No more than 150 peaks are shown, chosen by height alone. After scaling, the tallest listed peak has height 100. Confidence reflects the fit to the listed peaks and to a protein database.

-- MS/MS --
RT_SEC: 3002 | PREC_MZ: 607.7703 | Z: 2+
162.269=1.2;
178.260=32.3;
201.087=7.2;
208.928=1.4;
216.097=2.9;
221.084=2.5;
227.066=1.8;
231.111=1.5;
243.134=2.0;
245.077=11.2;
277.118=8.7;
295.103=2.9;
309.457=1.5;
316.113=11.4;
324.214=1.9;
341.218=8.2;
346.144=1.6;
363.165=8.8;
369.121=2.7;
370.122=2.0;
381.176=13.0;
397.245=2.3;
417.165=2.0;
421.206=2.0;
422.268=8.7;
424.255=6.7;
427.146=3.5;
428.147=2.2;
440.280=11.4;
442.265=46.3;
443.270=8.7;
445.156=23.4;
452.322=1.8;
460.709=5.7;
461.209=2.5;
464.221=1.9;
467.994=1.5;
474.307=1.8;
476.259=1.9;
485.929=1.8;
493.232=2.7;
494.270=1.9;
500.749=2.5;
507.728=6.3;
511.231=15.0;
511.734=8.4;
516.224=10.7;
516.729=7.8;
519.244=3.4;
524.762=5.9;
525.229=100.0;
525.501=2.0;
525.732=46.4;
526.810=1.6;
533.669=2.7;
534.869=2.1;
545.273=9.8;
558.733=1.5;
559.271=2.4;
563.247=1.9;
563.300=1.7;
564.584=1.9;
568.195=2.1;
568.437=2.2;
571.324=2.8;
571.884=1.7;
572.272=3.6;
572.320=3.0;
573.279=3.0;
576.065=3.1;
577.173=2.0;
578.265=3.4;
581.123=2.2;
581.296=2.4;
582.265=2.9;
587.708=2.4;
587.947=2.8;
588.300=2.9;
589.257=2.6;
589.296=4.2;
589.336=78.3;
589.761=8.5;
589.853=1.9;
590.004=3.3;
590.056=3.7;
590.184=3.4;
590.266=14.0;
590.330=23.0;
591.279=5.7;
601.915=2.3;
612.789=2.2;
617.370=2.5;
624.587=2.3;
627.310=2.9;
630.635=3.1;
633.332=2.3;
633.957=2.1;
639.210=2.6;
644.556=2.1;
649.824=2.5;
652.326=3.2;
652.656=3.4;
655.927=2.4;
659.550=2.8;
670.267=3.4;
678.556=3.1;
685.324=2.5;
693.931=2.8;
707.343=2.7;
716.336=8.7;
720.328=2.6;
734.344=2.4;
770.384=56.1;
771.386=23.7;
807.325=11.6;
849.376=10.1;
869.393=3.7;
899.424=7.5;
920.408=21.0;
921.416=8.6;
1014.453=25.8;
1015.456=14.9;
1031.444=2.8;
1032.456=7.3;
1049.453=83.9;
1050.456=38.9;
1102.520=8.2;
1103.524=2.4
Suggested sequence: AEDEPQHLEF
Confidence in the match: confident, 99%
Modified residues: none | Elemental formula: C53H75N13O20 | Theoretical neutral mass: 1213.5251 Da | Share of listed intensity explained: 52% | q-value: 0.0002 | Taxon: Homo sapiens | Measured neutral mass: 1213.526 Da | Order not shown by the fragments: A1-E2, P5-Q6
Assignments: y4+ at 545.273; y6+ at 770.384; y7+ at 899.424; y8+ at 1014.453; y8++ at 507.728; b2+ at 201.087; b3+ at 316.113; b4+ at 445.156; b6+ at 670.267; b7+ at 807.325; b8+ at 920.408; b8++ at 460.709; b9+ at 1049.453; b9++ at 525.229; y2-H2O+ at 277.118; y9-H2O++ at 563.247; b4-H2O+ at 427.146; b9-H2O+ at 1031.444; b9-H2O++ at 516.224; int(ED-H2O) at 227.066; int(LE) at 243.134; int(ED) at 245.077; int(PQHL) at 476.259; b8++ isotope at 461.209; b9-H2O++ isotope at 516.729; b9++ isotope at 525.732; y6+ isotope at 771.386; b8+ isotope at 921.416; y8+ isotope at 1015.456; b9+ isotope at 1050.456

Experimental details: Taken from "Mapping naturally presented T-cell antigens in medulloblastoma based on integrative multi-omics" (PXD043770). Sample from Homo sapiens. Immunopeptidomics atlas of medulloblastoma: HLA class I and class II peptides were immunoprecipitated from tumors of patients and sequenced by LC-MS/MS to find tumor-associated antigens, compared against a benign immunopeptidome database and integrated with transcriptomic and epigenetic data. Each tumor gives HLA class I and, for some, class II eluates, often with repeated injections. Conditions of this sample: material: brain tumor tissue; clinical group: medulloblastoma; extract: HLA class I immunoprecipitation (W6/32). Data were acquired on peptides that had not been treated with a protease. Mass spectrometer: Orbitrap Fusion Lumos. Fragmentation method: CID.